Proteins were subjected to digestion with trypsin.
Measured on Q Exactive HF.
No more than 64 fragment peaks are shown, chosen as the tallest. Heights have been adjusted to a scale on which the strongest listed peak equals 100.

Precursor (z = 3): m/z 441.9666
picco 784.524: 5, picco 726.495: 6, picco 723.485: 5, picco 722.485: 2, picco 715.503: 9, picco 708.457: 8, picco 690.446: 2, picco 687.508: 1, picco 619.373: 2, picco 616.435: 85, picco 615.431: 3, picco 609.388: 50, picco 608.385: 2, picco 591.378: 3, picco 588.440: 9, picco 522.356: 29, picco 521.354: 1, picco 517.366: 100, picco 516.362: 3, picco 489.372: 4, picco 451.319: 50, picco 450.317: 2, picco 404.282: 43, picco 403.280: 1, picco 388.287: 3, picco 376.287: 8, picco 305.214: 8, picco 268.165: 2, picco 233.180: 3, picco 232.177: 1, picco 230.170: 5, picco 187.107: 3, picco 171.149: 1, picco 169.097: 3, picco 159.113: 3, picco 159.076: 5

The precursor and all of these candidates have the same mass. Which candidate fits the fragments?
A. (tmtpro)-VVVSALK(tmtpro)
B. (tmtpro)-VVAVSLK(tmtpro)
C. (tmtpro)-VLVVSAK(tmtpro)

Pick C, (tmtpro)-VLVVSAK(tmtpro). Matches among the b and y ions: 3 for A, 2 for B and 8 for C.

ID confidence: confident
Peak annotations: 159.076 is SA internal | 159.113 is VS-CO internal | 169.097 is VS-H2O internal | 187.107 is VS internal | 305.214 is cleaved tag | 376.287 is a1 | 404.282 is b1 | 451.319 is y1 | 489.372 is a2 | 517.366 is b2 | 522.356 is y2 | 588.440 is a3 | 591.378 is y3-H2O | 609.388 is y3 | 616.435 is b3 | 687.508 is a4 | 690.446 is y4-H2O | 708.457 is y4 | 715.503 is b4 | 784.524 is b5-H2O